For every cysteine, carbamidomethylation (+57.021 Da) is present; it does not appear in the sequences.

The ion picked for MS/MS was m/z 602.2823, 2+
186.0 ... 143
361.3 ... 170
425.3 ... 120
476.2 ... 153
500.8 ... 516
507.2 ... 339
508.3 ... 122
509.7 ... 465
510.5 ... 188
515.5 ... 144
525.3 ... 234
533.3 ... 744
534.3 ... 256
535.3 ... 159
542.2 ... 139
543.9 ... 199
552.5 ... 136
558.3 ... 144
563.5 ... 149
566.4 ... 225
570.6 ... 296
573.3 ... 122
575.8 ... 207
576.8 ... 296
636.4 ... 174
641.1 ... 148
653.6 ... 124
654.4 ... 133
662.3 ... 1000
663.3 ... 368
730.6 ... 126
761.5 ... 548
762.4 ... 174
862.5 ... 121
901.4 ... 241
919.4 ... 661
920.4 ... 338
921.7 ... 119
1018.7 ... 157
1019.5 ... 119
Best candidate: ANVGTVEGDEGR (prob. 99%)
Formula: C47H78N16O21 | Share of listed intensity explained: 62% | Bonds covered: 8 of 11 | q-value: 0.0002 | Protein match: hexokinase (HK3, A0A8V0Y5M6) | Protein positions: 825-836 | Taxon: Gallus gallus | Neutral mass: 1202.550 Da
Peak labels: 186.0 b2 | 361.3 y3 | 425.3 b5-H2O | 476.2 y4 | 509.7 y10++ | 525.3 b6-NH3 | 533.3 y5 | 534.3 y5 13C | 542.2 b6 | 654.4 b7-NH3 | 662.3 y6 | 663.3 y6 13C | 761.5 y7 | 762.4 y7 13C | 862.5 y8 | 901.4 y9-H2O | 919.4 y9 | 920.4 y9 13C | 1018.7 y10 | 1019.5 y10 13C

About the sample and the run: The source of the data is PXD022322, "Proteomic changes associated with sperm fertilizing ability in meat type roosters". Origin (species): Gallus gallus. Sample details: material: spermatozoa. The peptides come from proteins digested with trypsin. Mass spectrometer used: LTQ Orbitrap Velos. Fragment masses are of low resolution, good to about 0.5 m/z.